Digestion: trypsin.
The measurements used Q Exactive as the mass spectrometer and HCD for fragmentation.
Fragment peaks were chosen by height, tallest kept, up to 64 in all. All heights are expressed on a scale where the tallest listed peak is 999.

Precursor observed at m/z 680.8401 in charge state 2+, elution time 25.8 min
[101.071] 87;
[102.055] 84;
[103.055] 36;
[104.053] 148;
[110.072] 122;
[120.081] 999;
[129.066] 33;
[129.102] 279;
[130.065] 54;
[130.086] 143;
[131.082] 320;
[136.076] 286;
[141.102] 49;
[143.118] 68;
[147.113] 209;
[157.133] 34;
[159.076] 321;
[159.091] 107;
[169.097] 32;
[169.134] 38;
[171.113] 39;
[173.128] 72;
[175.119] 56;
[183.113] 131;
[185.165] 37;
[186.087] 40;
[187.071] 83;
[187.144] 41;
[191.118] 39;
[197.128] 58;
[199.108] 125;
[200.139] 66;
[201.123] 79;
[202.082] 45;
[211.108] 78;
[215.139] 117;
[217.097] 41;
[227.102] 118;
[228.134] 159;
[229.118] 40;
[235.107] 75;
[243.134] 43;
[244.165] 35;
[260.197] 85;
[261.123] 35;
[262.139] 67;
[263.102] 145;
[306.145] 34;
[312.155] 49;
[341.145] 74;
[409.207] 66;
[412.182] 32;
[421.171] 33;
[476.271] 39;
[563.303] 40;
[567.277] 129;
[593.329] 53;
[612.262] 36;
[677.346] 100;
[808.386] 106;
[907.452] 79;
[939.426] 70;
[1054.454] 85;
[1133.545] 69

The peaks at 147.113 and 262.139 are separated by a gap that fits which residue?
The peaks are 115.026 apart, matching aspartate (D) with residue mass 115.027.

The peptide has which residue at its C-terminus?
K = lysine.

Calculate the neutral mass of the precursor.
The m/z less the proton mass (1.00728), all multiplied by 2, is 1359.666 Da.

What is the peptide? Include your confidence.
INPENAEALFDK
Chance of being right: 99%
Also possible: nothing close

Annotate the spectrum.
E immonium 102.055, F immonium 120.081, y1-H2O 129.102, y1-NH3 130.086, y1 147.113, a2 200.139, b2-NH3 211.108, b2 228.134, y2 262.139, internal-NPE 341.145, y3 409.207, internal-PENA 412.182, y10²⁺ 567.277, y5 593.329, internal-PENAEA 612.262, y8 907.452, y10 1133.545

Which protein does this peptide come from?
Pyruvate:ferredoxin (Flavodoxin) oxidoreductase (nifJ, A0AAW4MXE0, Catenibacterium mitsuokai), residues 1143 to 1154; it is shared, with other genes numbering 1.

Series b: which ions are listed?
b2.

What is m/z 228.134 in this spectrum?
The signal at m/z 228.134 corresponds to b2, namely the first 2 residues (IN), charge 1+.

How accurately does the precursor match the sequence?
Against the calculated m/z of 680.8408, the error is -1.0 ppm.